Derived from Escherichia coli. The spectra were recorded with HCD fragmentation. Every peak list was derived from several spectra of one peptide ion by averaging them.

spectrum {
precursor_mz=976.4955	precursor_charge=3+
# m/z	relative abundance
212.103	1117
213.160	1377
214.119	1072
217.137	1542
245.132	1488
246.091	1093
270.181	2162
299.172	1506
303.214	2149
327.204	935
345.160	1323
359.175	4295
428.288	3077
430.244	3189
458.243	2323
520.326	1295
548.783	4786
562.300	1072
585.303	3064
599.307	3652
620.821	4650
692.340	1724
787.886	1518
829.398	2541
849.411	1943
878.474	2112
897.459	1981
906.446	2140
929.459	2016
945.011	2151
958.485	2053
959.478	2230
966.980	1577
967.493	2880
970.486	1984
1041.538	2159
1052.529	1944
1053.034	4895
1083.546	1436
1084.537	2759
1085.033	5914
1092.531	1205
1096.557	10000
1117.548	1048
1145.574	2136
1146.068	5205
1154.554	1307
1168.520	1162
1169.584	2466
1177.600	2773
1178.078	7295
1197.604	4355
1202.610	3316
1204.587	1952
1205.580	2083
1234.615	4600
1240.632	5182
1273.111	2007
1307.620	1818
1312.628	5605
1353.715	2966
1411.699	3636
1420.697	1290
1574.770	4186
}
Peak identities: 303.214 [y2], 692.340 [y5], 829.398 [y6], 1096.557 [y9], 548.783 [y9^2], 1197.604 [y10], 599.307 [y10^2], 1312.628 [y11], 1411.699 [y12], 1574.770 [y13], 787.886 [y13^2], 1204.587 [y21^2], 1273.111 [y22^2], 213.160 [b2], 270.181 [b3], 520.326 [b5], 878.474 [b9], 1041.538 [b10], 585.303 [b11^2], 1240.632 [b12], 620.821 [b12^2], 1353.715 [b13], 970.486 [p-18^3]
Peptide matches:
1. IVGIHTEGAYQAIYVDTPGLHMEEKR | confident
PTMs: none
Molecular formula: C130H203N35O40S
Bond coverage: 16 of 25
Taxon: Escherichia coli
Order taken from the database: I1-V2, T6-A9, P18-L20, M22-E24, K25-R26